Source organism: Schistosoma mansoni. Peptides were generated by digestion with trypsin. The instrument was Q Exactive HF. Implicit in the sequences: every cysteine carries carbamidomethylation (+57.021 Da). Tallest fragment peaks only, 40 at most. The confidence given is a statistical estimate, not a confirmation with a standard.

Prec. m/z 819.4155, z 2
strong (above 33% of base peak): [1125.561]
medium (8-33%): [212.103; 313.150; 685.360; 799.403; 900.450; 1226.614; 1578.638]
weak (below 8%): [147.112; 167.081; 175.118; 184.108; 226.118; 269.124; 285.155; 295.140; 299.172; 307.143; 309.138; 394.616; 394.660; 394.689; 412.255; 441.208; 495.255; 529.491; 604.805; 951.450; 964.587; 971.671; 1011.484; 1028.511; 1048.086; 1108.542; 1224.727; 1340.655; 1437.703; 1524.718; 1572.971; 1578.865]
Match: LSPNTPQTNPNAIDR
Conf.: 0.99
Molecular formula: C68H112N22O25; Calculated mass: 1636.8169 Da; Share of listed intensity explained: 82%; Bonds covered: 9 of 14; Protein match: Ubiquitin carboxyl-terminal hydrolase 7 (A0A3Q0KIU5); Residues: 8-22; Protein's organism: Schistosoma mansoni; Measured neutral mass: 1636.816 Da; Residues whose order the peaks leave open: L1-S2, P10-D14
Annotation:
m/z 175.118: y1
m/z 184.108: internal PN-CO
m/z 212.103: internal PN
m/z 226.118: internal PQ
m/z 295.140: internal PNT-H2O
m/z 299.172: internal NAI
m/z 313.150: internal PNT
m/z 441.208: internal NTPQ
m/z 495.255: b5-H2O
m/z 604.805: y11-H2O(2+)
m/z 685.360: y6
m/z 799.403: y7
m/z 900.450: y8
m/z 1011.484: y9-NH3
m/z 1028.511: y9
m/z 1108.542: y10-NH3
m/z 1125.561: y10
m/z 1226.614: y11
m/z 1340.655: y12
m/z 1437.703: y13